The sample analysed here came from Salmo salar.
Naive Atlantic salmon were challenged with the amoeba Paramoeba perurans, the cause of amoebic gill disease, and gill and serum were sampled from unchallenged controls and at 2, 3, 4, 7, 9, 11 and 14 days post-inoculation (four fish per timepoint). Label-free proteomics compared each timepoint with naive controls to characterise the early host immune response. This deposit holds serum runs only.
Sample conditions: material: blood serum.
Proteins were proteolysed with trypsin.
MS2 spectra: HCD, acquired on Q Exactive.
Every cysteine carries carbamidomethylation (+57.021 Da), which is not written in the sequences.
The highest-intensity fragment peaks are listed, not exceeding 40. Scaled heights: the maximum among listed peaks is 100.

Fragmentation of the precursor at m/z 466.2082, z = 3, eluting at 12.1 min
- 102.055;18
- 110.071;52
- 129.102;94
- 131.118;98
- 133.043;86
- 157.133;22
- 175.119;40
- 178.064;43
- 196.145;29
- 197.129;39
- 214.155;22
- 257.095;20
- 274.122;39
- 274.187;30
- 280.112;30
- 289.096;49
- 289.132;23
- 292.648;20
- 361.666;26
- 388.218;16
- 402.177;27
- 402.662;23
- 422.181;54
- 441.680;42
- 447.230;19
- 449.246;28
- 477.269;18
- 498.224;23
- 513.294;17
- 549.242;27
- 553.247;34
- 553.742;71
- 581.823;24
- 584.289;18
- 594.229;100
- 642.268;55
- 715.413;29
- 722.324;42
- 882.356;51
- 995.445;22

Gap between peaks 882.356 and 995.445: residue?
Observed 113.089, residue mass 113.084, matched to leucine or isoleucine (L/I).

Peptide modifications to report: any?
None to report.

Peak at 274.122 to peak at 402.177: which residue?
The gap equals 128.055 and corresponds to glutamine (Q), which has a residue mass of 128.059.

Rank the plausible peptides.
LCQLCKGDCSR
Certainty: 99%

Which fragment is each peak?
133.043 (immonium C(cam)); 175.119 (y1); 274.122 (b2); 289.096 (int. CQ); 289.132 (int. CK); 361.666 (y6++); 402.177 (b3); 422.181 (y3); 441.680 (y7++); 498.224 (y8++); 553.247 (y9-H2O++); 553.742 (y9-NH3++); 594.229 (y5); 642.268 (y10++); 722.324 (y6); 882.356 (y7); 995.445 (y8)

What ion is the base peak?
At m/z 594.229: y5, corresponding to the last 5 residues (GDCSR), charge 1+.